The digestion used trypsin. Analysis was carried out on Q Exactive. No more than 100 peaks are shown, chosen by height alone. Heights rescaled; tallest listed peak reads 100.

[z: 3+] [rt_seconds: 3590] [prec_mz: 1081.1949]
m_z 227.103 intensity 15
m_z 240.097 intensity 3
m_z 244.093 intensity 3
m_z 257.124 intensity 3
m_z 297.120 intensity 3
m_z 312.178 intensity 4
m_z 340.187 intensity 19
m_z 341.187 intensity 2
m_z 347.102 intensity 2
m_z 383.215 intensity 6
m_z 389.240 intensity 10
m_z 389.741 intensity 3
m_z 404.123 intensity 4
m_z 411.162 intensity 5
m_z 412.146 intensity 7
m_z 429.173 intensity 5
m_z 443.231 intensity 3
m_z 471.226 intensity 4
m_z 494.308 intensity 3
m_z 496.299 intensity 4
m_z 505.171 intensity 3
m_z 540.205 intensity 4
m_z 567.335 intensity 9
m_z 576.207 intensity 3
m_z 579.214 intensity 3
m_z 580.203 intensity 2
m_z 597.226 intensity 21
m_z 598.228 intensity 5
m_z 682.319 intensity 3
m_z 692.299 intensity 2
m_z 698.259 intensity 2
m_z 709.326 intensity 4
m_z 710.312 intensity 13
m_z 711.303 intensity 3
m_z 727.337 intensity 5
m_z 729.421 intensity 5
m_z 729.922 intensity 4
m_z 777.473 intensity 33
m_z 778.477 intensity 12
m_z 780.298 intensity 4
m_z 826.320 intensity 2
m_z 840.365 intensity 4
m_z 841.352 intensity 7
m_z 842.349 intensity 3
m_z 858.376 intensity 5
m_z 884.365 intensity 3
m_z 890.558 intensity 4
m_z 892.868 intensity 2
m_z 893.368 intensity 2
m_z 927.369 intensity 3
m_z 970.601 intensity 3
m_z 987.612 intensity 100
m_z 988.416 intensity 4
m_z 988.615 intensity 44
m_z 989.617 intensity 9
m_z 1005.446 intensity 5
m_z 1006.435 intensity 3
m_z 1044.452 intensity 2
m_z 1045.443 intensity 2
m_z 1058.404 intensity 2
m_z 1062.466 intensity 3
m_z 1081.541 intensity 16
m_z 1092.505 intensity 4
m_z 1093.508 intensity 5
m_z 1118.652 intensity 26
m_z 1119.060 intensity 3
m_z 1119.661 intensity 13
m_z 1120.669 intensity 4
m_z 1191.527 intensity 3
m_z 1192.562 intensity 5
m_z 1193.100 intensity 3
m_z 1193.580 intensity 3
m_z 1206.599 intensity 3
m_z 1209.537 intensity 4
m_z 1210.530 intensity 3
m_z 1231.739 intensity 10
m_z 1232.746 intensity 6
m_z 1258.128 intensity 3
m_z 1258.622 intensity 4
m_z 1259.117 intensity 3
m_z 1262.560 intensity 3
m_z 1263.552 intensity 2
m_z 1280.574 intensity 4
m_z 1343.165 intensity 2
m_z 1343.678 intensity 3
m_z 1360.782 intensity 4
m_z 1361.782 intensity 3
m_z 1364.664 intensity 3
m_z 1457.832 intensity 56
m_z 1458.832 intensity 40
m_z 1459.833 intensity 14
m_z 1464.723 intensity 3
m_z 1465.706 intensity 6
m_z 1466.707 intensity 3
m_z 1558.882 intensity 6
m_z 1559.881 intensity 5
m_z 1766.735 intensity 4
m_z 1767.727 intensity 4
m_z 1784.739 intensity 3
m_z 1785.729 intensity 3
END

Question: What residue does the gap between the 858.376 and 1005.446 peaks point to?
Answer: The spacing of 147.070 matches phenylalanine (F), whose residue mass is 147.068.

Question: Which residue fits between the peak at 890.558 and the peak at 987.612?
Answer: The gap amounts to 97.054; the matching residue is proline (P) at residue mass 97.053.

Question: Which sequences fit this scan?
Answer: {"QGAGDQGLMFGFAC[+57.0215]DQTPELMPLPIALAHR": "99%"}

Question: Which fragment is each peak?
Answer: 227.10 internal PE, 240.10 b3-NH3, 244.09 internal DQ, 257.12 b3, 297.12 b4-NH3, 312.18 y2, 340.19 internal PEL, 341.19 internal PEL 13C, 347.10 internal AC[+57.0215]D, 383.22 y3, 389.24 y7++, 389.74 y7++ 13C, 404.12 internal C[+57.0215]DQ, 411.16 b5-H2O, 412.15 b5-NH3, 429.17 b5, 471.23 internal PELM, 494.31 y9++, 496.30 y4, 505.17 internal C[+57.0215]DQT, 540.21 b6-NH3, 567.34 y5, 597.23 b7-NH3, 598.23 b7-NH3 13C, 709.33 b8-H2O, 710.31 b8-NH3, 727.34 b8, 729.42 y13++, 729.92 y13++ 13C, 777.47 y7, 778.48 y7 13C, 840.37 b9-H2O, 841.35 b9-NH3, 842.35 b9-NH3 13C, 858.38 b9, 890.56 y8, 987.61 y9, 988.42 b10-NH3, 988.62 y9 13C, 989.62 y9 13C2, 1005.45 b10, 1044.45 b11-H2O, 1045.44 b11-NH3, 1062.47 b11, 1118.65 y10, 1119.06 y20++, 1119.66 y10 13C, 1120.67 y10 13C2, 1191.53 b12-H2O, 1209.54 b12, 1210.53 b12 13C, 1231.74 y11, 1232.75 y11 13C, 1258.13 y22++, 1258.62 y22++ 13C, 1259.12 y22++ 13C2, 1262.56 b13-H2O, 1280.57 b13, 1343.17 y24++, 1360.78 y12, 1361.78 y12 13C, 1457.83 y13, 1458.83 y13 13C, 1459.83 y13 13C2, 1464.72 y26++, 1558.88 y14, 1559.88 y14 13C, 1766.74 b17-H2O, 1767.73 b17-H2O 13C, 1784.74 b17, 1785.73 b17 13C

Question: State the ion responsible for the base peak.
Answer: m/z 987.612 is labelled y9, which refers to the last 9 residues (PLPIALAHR), charge 1+.